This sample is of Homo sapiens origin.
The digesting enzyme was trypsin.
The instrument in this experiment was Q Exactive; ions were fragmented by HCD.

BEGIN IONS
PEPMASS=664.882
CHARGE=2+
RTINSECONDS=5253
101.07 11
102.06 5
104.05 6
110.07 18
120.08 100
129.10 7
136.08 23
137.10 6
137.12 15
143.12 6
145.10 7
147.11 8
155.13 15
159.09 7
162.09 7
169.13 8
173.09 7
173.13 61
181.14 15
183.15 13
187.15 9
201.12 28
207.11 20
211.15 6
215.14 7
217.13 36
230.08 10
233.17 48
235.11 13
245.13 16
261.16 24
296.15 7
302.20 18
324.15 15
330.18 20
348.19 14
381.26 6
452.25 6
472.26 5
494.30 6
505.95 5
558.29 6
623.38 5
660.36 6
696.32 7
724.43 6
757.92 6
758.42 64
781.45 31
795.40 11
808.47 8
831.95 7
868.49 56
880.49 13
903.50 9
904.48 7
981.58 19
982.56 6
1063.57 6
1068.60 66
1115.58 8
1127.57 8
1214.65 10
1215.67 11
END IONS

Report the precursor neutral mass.
In daltons, 1327.749, from (m/z − 1.00728) × 2.

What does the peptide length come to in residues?
It contains 12 residues.

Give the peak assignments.
ion	m/z
E immonium	102.06
F immonium	120.08
int SL-28	173.13
y1	181.14
int TL-28	187.15
int SL	201.12
int FS-28	207.11
int TL	215.14
a2	233.17
int FS	235.11
b2	261.16
b3-18	330.18
b3	348.19
y3	381.26
y5	623.38
y6	724.43
y7	781.45
y8	868.49
y9	981.58
y10	1068.60
y11	1215.67

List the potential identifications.
IFSLSGTLETVR[+6.0201] (secure, 99%)